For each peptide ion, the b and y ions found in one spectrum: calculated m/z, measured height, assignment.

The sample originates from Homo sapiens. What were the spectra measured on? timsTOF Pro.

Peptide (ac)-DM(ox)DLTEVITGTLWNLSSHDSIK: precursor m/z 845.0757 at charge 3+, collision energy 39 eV
347.229	411	y3
443.735	434	y8++
593.796	542	y10++
599.315	445	y5
686.347	428	y6
773.379	679	y7
779.897	754	y14++
885.973	805	y16++
886.463	177	y8
950.494	651	y17++
1000.506	314	y9
1001.018	999	y18++
1057.560	742	y19++
1115.073	114	y20++
1186.585	434	y10
1299.669	166	y11
1558.786	297	y14

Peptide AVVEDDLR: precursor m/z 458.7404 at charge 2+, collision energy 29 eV
270.181	397	b3
288.203	617	y2
399.224	494	b4
403.230	279	y3
514.251	999	b5
518.257	273	y4
629.278	385	b6
647.299	667	y5
742.362	238	b7

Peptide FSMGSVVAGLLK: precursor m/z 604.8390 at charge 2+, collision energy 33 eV
235.108	370	b2
423.170	269	b4
430.302	712	y4
501.340	784	y5
600.408	999	y6
609.270	255	b6
699.476	784	y7
786.508	867	y8
843.530	739	y9
974.570	630	y10
1061.602	762	y11

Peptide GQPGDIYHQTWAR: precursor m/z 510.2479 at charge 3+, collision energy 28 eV
331.174	722	y5++
432.235	366	y3
537.778	963	y8++
661.342	758	y5
672.328	999	y11++
798.401	981	y6
961.464	633	y7
1189.575	508	y9

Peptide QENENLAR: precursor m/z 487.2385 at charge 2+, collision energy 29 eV
473.283	748	y4
501.194	999	b4
602.326	496	y5
716.369	615	y6
728.321	589	b6

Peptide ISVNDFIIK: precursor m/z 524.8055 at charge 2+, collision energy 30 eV
260.197	152	y2
300.192	229	b3
373.281	170	y3
520.349	408	y4
529.262	165	b5
635.376	334	y5
676.330	103	b6
749.419	928	y6
789.414	158	b7
848.488	624	y7
935.520	999	y8

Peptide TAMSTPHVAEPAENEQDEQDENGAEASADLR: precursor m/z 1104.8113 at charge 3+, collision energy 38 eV
304.133	999	b3
474.267	790	y4
561.299	185	y5
632.336	725	y6
761.379	999	y7
783.349	790	b15++
896.429	362	b9
969.413	942	b18++
1025.472	483	b10
1033.442	741	b19++
1247.550	451	y12
1276.528	588	b24++

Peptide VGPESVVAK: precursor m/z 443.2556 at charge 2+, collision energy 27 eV
317.218	208	y3
383.193	332	b4
416.287	272	y4
470.225	162	b5
503.319	999	y5
569.293	173	b6
632.361	512	y6
729.414	385	y7
786.436	653	y8

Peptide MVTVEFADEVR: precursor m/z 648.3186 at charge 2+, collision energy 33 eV
231.116	376	b2
332.164	556	b3
403.230	999	y3
431.232	263	b4
518.257	366	y4
560.275	633	b5
589.294	469	y5
736.362	139	y6
865.405	448	y7
964.473	314	y8
1065.521	618	y9
1164.589	237	y10